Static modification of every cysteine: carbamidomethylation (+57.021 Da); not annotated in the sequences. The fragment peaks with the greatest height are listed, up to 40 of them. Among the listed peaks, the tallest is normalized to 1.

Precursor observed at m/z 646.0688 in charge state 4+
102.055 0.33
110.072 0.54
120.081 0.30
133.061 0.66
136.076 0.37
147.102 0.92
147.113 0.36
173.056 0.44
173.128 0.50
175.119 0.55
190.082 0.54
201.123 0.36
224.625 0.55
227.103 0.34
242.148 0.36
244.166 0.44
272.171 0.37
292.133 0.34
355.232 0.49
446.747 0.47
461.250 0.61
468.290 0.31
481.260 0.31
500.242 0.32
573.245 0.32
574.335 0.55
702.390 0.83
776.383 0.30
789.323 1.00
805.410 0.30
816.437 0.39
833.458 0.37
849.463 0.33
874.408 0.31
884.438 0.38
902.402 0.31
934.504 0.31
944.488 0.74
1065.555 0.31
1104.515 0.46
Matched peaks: 175.119 y1 | 272.171 y2 | 849.463 y7 | 776.383 y14 2+ | 573.245 b5 | 789.323 b7 | 902.402 b8 | 874.408 a8 | 242.148 int LAG | 102.055 imm(E) | 110.072 imm(H) | 136.076 imm(Y)
Rank 1: HGQSYSELAGSSTAVEQHQQLAPR
Match probability: 90%
Calculated monoisotopic mass: 2580.2317 Da
Cleavages seen: 7 of 23
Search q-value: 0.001
Protein match: Uncharacterized protein (CHLRE_09g409600v5, A0A2K3DFJ1)
Position in protein: 12-35
Taxon: Chlamydomonas reinhardtii
Observed mass: 2580.246 Da
Residues the ladder does not order: H1-Y5, S6-E7, A9-G10, S11-Q17, H18-A22

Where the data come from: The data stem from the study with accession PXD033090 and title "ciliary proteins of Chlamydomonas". Sampled organism(s): Chlamydomonas reinhardtii. Sample conditions: strain: 21gr (CC-1690, mt+); genotype: wild type; material: cilia. Digestion protease: trypsin. Spectra were acquired by HCD fragmentation; the instrument was Q Exactive HF.